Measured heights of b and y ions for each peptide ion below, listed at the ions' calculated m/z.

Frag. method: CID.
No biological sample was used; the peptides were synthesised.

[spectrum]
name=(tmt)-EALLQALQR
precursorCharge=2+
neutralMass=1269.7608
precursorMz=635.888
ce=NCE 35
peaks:
{303.1775, 6} (y2)
{359.2128, 55} (b1)
{364.7243, 2} (y6 2+)
{416.2616, 9} (y3)
{430.2499, 48} (b2)
{487.2987, 25} (y4)
{543.3340, 97} (b3)
{615.3573, 33} (y5)
{656.4180, 56} (b4)
{728.4413, 50} (y6)
{784.4766, 77} (b5)
{841.5254, 49} (y7)
{855.5137, 100} (b6)
{912.5625, 97} (y8)
{968.5978, 61} (b7)
{1096.6564, 45} (b8)

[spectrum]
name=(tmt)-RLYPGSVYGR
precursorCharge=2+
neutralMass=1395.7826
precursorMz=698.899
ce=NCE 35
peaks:
{232.1404, 3} (y2)
{368.1928, 2} (y7 2+)
{386.2713, 36} (b1)
{395.2037, 8} (y3)
{408.7501, 2} (b5 2+)
{452.2661, 11} (b6 2+)
{494.2722, 5} (y4)
{499.3554, 12} (b2)
{501.8003, 20} (b7 2+)
{506.2665, 2} (y9 2+)
{581.3042, 6} (y5)
{583.3320, 29} (b8 2+)
{611.8427, 52} (b9 2+)
{638.3256, 9} (y6)
{662.4187, 40} (b3)
{735.3784, 47} (y7)
{759.4715, 2} (b4)
{816.4929, 4} (b5)
{898.4418, 42} (y8)
{903.5250, 10} (b6)
{1002.5934, 23} (b7)
{1011.5258, 100} (y9)
{1165.6567, 14} (b8)
{1222.6782, 56} (b9)

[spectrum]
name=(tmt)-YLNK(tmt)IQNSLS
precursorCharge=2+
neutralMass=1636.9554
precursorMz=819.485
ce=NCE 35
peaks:
{393.2336, 9} (b1)
{506.3176, 7} (b2)
{545.8549, 17} (b5 2+)
{609.8842, 30} (b6 2+)
{620.3605, 6} (b3)
{623.3718, 1} (y9 2+)
{661.3515, 1} (y6)
{666.9056, 48} (b7 2+)
{710.4216, 100} (b8 2+)
{766.9637, 74} (b9 2+)
{977.6184, 8} (b4)
{1018.6094, 5} (y7)
{1090.7025, 12} (b5)
{1132.6523, 10} (y8)
{1218.7611, 4} (b6)
{1245.7365, 11} (y9)
{1332.8040, 1} (b7)

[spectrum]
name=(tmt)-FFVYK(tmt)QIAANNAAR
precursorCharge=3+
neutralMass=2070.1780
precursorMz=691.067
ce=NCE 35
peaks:
{246.1561, 1} (y2)
{273.1432, 1} (y5 2+)
{317.1932, 2} (y3)
{344.1803, 1} (y7 2+)
{377.2386, 15} (b1)
{431.2361, 4} (y4)
{524.3070, 17} (b2)
{545.2791, 8} (y5)
{572.3520, 47} (b5 2+)
{616.3162, 20} (y6)
{623.3754, 34} (b3)
{636.3813, 100} (b6 2+)
{643.3806, 23} (y10 2+)
{692.9233, 6} (b7 2+)
{724.9122, 18} (y11 2+)
{728.4418, 48} (b8 2+)
{763.9604, 24} (b9 2+)
{774.4464, 14} (y12 2+)
{786.4388, 10} (b4)
{800.4373, 18} (y8)
{820.9819, 18} (b10 2+)
{847.9806, 67} (y13 2+)
{878.0034, 19} (b11 2+)
{913.5219, 43} (b12 2+)
{928.4959, 19} (y9)
{949.0405, 54} (b13 2+)
{1143.6967, 1} (b5)
{1285.7538, 1} (y10)